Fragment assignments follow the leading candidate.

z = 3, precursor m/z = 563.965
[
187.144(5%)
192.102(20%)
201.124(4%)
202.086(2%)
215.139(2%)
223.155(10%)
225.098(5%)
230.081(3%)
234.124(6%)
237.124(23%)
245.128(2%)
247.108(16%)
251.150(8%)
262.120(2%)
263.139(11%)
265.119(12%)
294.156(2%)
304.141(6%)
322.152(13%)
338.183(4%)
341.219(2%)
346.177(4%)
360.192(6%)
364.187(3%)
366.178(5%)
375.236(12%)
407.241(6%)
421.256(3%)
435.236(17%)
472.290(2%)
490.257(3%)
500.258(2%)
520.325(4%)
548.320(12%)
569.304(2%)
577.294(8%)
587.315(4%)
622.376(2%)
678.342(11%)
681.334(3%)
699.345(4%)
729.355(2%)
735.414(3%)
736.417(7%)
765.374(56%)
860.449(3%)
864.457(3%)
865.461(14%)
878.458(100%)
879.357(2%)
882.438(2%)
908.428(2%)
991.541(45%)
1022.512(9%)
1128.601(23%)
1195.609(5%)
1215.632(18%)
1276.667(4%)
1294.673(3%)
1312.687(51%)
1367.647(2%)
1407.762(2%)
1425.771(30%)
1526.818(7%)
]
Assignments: 375.236 y3 +VTR, 490.257 y4 +D, 577.294 y5 +S, 678.342 y6 +T, 765.374 y7 +S, 878.458 y8 +I, 991.541 y9 +I, 1128.601 y10 +H, 1215.632 y11 +S, 1312.687 y12 +P, 1425.771 y13 +L, 1526.818 y14 +T, 265.119 b2 +YT, 699.345 b6, 860.449 y8-H2O, 1294.673 y12-H2O, 1407.762 y13-H2O, 247.108 b2-H2O, 360.192 b3-H2O, 681.334 b6-H2O, 237.124 a2, 187.144 internal-TL-CO, 201.124 internal-IS, 215.139 internal-TL, 223.155 internal-HI-CO, 225.098 internal-SH, 251.150 internal-HI, 304.141 internal-PSH-H2O, 322.152 internal-PSH, 338.183 internal-SHI, 435.236 internal-LPSH, 548.320 internal-PSHII
Sequence: YTLPSHIISTSDVTR, probability 0.99
PTMs: none
Intensity explained: 79%
Cleavages seen: 12 of 14
Observed mass: 1688.873 Da
Order taken from the database: V13-R15

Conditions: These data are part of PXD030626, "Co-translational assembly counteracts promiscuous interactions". The sample material stems from Saccharomyces cerevisiae. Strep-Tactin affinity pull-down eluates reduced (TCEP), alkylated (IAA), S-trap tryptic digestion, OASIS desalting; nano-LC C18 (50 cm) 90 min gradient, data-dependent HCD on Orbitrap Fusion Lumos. Recorded for this sample: material: affinity pull-down eluate. Peptides were produced with trypsin as the protease. What were the spectra measured on? Orbitrap Fusion Lumos. Fragment m/z values are singly charged equivalents where a charge could be assigned, and as recorded otherwise.